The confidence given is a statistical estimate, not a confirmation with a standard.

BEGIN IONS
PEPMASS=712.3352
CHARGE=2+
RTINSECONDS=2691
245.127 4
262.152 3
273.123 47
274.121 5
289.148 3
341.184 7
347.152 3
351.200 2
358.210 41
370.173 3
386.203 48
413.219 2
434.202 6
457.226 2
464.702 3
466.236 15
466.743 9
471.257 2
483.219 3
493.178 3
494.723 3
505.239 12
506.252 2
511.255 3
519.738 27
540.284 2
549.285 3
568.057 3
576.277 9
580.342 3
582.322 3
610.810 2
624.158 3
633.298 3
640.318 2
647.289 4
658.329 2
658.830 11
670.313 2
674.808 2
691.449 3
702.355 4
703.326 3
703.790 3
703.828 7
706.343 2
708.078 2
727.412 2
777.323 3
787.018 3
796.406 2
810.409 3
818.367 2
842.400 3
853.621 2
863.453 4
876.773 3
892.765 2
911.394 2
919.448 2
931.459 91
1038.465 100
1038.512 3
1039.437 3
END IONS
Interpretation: SANIP[+15.9949]C[+57.0215]FLAGDSR
Certainty: 65%
Explained peaks: a3+ = 245.13 | y2+ = 262.15 | b3+ = 273.12 | internal NIP[+15.9949] = 341.18 | a4+ = 358.21 | b4+ = 386.20 | y4+ = 434.20 | y5+ = 505.24 | y9++ = 519.74 | y10++ = 576.28 | y11++ = 633.30 | precursor-H2O++ = 703.33 | precursor-NH3++ = 703.83 | b8+ = 919.45 | y9+ = 1038.47

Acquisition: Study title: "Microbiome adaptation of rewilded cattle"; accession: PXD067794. The sample was obtained from Bos taurus. The sample: material: feces; setting: rewilded free-ranging herd, forest and coastal foraging; extract: microbial cell protein, in-gel tryptic digest. Digestion enzyme: trypsin. Instrument | timsTOF Pro.